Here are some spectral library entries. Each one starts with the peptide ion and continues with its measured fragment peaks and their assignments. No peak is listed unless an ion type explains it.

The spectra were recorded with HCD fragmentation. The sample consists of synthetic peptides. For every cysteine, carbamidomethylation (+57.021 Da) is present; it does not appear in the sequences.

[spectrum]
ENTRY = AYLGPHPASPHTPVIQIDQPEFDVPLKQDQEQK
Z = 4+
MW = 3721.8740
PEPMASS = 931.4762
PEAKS
110.072; 1246 imm. H
120.081; 1187 imm. F
129.103; 1698 y1-H2O
136.076; 1240 imm. Y
147.113; 1179 y1
169.134; 1942 PV-CO internal
197.128; 3069 PV internal
207.111; 1907 a2
227.102; 2273 PE internal
235.105; 2269 b2
242.149; 1891 IQ internal
258.143; 1301 y2-NH3
275.172; 1270 y2
310.215; 1135 PVI internal
357.176; 1407 QID internal
438.271; 1912 PVIQ internal
489.198; 4368 PEFD internal
532.272; 1588 y4
557.299; 4280 y9 2+
564.783; 3533 b11 2+
606.834; 2847 y10 2+
615.307; 4214 b12 2+
639.324; 2539 b6
647.299; 1279 y5
713.370; 2678 b14 2+
769.905; 1912 b15 2+
775.357; 1892 y6
824.927; 1255 b16-H2O 2+
825.427; 1606 b16-NH3 2+
833.938; 2627 b16 2+
834.441; 2988 b16 2+ isotope
850.929; 3218 y14 2+
894.453; 2366 b9
903.450; 2145 y7
906.449; 1903 y15-NH3 2+
926.971; 1217 precursor-H2O 4+
927.223; 1953 precursor-NH3 4+
927.474; 2061 precursor-NH3 4+ isotope
938.990; 1232 b18-H2O 2+
947.996; 2837 b18 2+
972.470; 1842 y16 2+
1003.020; 1547 b19-H2O 2+
1012.026; 3000 b19 2+
1096.572; 1227 y9-NH3
1113.590; 10000 y9
1128.559; 1895 b11
1149.586; 1364 y19 2+
1211.586; 1304 b12-H2O
1229.605; 2673 b12
1247.640; 2406 y21 2+
Confidence: secure, 99%

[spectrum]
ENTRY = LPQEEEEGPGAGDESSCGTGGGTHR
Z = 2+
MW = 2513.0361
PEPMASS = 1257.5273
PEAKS
175.118; 1129 y1
183.150; 465 a2
355.161; 635 PQE internal
468.244; 873 b4
584.289; 1109 y6
597.287; 865 b5
726.329; 1197 b6
742.365; 545 y8
855.375; 2513 b7
902.393; 550 y9
912.393; 1339 b8
989.411; 803 y10
1023.914; 754 y21 2+
1076.452; 1215 y11
1079.934; 442 y22-NH3 2+
1088.430; 612 y22 2+
1137.502; 1281 b11
1143.474; 681 y23-H2O 2+
1143.949; 915 y23-NH3 2+
1152.462; 1196 y23 2+
1191.970; 544 y24-H2O 2+
1200.999; 2205 y24 2+
1205.503; 2055 y12
1248.534; 5633 precursor-H2O 2+
1249.025; 10000 precursor-NH3 2+
1309.546; 1559 b13
1320.501; 442 y13
1377.518; 1975 y14
1438.580; 482 b14
1602.674; 2060 y17
1659.668; 2382 y18
1788.739; 801 y19
1917.757; 646 y20
Confidence: secure, 99%

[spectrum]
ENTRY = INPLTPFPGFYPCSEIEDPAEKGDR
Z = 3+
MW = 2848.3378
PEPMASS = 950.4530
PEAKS
120.081; 629 imm. F
136.076; 575 imm. Y
155.081; 622 PG internal
175.120; 1332 y1
183.150; 2115 PL-CO internal
211.107; 576 b2-NH3
211.144; 3328 PL internal
215.138; 730 LT internal
217.133; 1224 PF-CO internal
228.134; 3242 b2
245.129; 1080 PF internal
294.182; 2274 PLT-H2O internal
302.150; 2234 FPG internal
312.192; 5107 PLT internal
325.186; 1648 b3
347.168; 830 y3
386.700; 1699 y7 2+
399.202; 419 PFPG internal
465.214; 1506 PGFY internal
474.165; 476 PCSE internal
475.264; 1125 y4
521.305; 400 b5-H2O
522.292; 1218 b5-NH3
539.321; 692 b5
546.271; 767 PFPGF internal
556.314; 502 PLTPF internal
709.331; 1660 PFPGFY internal
772.395; 10000 y7
801.859; 3081 y14 2+
883.384; 1282 y15 2+
887.426; 1204 y8
1016.463; 1621 y9
1033.960; 8916 y18 2+
1107.501; 1130 y19 2+
1129.556; 975 y10
1156.028; 3823 y20 2+
1206.553; 1423 y21 2+
1258.586; 418 y11
1345.613; 793 y12
1505.653; 450 y13
1602.708; 4409 y14
1765.775; 551 y15
Confidence: secure, 99%

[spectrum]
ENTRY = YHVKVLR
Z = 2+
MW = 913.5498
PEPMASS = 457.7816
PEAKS
110.071; 3438 imm. H
112.087; 357 imm. R-NH3
129.113; 112 imm. R
136.076; 1737 imm. Y
157.108; 125 y1-H2O
158.092; 382 y1-NH3
175.119; 3225 y1
185.164; 224 VL-CO internal
209.140; 2186 HV-CO internal
213.159; 378 VL internal
228.170; 797 VK internal
237.134; 1685 HV internal
271.176; 479 y2-NH3
273.134; 2568 a2
288.202; 609 y2
301.129; 7676 b2
327.238; 314 VKV internal
341.254; 156 KVL internal
367.740; 197 y6-NH3 2+
370.245; 345 y3-NH3
376.250; 4092 y6 2+
382.189; 127 b3-H2O
387.271; 1088 y3
400.197; 1046 b3
449.265; 111 precursor-NH3 2+
498.341; 609 y4-NH3
515.366; 6816 y4
597.407; 977 y5-NH3
614.434; 10000 y5
751.490; 655 y6
Confidence: secure, 99%